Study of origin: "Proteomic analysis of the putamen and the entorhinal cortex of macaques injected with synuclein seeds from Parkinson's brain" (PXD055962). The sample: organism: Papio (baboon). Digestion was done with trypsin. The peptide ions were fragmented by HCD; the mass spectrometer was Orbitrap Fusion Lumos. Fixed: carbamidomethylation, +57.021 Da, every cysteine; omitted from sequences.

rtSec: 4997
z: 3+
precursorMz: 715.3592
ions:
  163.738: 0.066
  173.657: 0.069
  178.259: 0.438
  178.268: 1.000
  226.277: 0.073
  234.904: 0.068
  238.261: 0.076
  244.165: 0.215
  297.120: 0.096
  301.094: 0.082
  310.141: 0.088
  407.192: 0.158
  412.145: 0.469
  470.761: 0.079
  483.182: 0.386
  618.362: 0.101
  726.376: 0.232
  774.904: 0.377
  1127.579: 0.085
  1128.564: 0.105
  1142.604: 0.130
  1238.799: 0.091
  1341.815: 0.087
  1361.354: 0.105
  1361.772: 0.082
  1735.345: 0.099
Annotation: {"y2+": 244.165, "y5+": 618.362, "y13++": 726.376, "y14++": 774.904, "b3+": 297.120, "b4+": 412.145, "b5+": 483.182, "internal PPD": 310.141, "internal PPPD": 407.192}
Sequence: [Gln->pyro-Glu]-QGQDAIPPPDPGEQIFNLPK (90%)
Modifications: cyclisation to pyroglutamate on the N-terminus
Elemental formula: C97H146N24O31
Error: -1.3 ppm
Share of listed intensity explained: 44%
Backbone bonds with an ion: 7 of 19
Protein match: Microtubule-associated protein RP/EB family member 2 (MAPRE2, A0A8I5N022)
Protein positions: 309-328
Residues whose order the peaks leave open: Q1-Q3, P8-I15, F16-L18, P19-K20